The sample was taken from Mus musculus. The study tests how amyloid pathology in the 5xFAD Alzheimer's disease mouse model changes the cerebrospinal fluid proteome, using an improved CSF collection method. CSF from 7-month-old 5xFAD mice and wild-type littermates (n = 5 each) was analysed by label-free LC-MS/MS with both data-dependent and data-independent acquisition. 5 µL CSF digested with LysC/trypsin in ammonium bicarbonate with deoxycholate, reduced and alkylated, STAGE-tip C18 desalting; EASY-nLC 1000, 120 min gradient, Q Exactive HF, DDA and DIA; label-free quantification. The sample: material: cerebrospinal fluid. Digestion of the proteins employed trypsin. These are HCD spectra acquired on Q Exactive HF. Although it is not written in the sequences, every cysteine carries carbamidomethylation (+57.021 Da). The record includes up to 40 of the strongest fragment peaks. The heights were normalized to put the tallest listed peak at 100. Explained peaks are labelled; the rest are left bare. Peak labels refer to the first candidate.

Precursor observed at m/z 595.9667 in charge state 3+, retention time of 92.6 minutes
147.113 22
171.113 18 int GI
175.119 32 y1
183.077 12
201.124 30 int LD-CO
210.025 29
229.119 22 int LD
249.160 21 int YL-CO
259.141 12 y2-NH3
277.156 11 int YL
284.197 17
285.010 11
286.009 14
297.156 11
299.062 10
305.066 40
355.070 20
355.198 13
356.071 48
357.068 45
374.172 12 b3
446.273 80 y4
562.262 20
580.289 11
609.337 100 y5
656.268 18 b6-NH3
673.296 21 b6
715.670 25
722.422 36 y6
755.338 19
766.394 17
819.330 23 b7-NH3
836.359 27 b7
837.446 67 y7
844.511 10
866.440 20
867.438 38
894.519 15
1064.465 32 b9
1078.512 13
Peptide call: PFENGQYLDIYGITR
Estimated confidence: high, 99%
Modified residues: none; Molecular formula: C82H120N20O25; Theoretical neutral mass: 1784.8733 Da; Error: +2.8 ppm; Share of listed intensity explained: 54%; Protein's organism: Mus musculus; Order not fixed by the main ion series: P1-E3, N4-Q6, G12-T14